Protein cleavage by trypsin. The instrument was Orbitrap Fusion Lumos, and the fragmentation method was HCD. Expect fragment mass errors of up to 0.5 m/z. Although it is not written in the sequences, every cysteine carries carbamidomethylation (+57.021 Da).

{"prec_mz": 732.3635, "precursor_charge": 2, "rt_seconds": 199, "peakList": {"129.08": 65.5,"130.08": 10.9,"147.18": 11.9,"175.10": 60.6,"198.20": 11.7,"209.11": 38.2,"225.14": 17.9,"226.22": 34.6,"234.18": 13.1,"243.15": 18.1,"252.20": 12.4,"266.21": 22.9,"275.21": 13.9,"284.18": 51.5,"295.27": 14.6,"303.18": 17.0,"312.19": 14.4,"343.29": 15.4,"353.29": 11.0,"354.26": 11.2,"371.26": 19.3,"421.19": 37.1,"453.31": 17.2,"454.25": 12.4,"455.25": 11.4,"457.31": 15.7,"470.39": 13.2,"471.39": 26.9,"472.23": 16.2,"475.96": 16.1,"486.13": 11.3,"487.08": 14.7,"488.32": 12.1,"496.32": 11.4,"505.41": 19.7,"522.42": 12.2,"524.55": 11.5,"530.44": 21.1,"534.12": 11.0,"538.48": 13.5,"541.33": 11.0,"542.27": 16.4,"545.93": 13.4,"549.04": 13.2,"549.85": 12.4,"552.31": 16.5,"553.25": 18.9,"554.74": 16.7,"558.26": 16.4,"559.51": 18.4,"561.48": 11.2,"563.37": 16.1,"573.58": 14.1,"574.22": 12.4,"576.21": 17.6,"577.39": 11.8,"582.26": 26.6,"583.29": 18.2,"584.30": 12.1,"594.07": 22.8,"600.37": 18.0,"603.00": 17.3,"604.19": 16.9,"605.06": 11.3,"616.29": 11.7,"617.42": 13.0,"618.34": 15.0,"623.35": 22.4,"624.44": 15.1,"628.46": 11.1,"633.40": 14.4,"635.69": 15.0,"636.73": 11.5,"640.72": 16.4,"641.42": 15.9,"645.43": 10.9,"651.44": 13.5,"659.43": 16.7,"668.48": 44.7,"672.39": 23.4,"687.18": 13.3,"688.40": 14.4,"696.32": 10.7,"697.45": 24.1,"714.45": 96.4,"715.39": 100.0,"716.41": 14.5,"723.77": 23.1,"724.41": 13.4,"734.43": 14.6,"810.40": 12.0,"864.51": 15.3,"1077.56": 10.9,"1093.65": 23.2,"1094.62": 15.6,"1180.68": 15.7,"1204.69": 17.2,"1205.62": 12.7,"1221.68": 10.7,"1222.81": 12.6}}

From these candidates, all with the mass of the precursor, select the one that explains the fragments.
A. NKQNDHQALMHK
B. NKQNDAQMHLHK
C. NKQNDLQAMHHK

NKQNDLQAMHHK, listed as C. b and y ions with a match: 10 for A, 11 for B and 14 for C.

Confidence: very high, 99%
Labelled peaks: 129.08: y_1-H2O; 147.18: y_1; 225.14: b_2-H2O; 226.22: b_2-NH3; 243.15: b_2; 266.21: y_2-H2O; 284.18: y_2; 343.29: a_3; 353.29: b_3-H2O; 354.26: b_3-NH3; 371.26: b_3; 421.19: y_3; 457.31: a_4; 552.31: y_4; 582.26: b_5-H2O; 600.37: b_5; 623.35: y_5; 696.32: b_6-NH3; 864.51: y_7; 1093.65: y_9; 1094.62: y_9 iso1; 1221.68: y_10